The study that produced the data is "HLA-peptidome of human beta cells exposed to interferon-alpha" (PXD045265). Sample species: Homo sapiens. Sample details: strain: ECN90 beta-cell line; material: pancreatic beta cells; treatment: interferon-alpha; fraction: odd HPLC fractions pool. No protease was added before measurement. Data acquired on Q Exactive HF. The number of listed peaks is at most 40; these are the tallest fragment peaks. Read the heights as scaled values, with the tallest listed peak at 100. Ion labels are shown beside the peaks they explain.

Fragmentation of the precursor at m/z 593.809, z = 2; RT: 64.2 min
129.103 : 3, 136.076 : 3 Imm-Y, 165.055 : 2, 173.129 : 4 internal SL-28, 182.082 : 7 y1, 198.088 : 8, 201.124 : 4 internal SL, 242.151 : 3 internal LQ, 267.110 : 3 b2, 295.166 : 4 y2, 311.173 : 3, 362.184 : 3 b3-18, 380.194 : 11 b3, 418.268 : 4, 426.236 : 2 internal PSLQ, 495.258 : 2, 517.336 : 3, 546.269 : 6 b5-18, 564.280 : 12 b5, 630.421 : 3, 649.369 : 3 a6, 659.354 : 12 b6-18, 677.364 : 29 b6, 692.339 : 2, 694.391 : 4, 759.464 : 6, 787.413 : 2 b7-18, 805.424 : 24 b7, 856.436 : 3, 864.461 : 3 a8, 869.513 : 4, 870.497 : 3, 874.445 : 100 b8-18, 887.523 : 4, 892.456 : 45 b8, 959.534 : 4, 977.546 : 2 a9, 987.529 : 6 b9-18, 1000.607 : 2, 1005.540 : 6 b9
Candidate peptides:
1. HEIPSLQSIY (0.99)
Monoisotopic mass: 1185.6030 Da
Share of listed intensity explained: 84%
Bonds covered: 7 of 9
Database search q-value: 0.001
Species: Homo sapiens
Precursor neutral mass: 1185.603 Da
Order not shown by the fragments: H1-E2, P4-S5
Apparently also in the isolation window: GEIQEIVKTGL, charge 2, m/z 593.84; its peaks: y4 418.268, y5 517.336, y6 630.421, y7 759.464, y8 887.523, y9 1000.607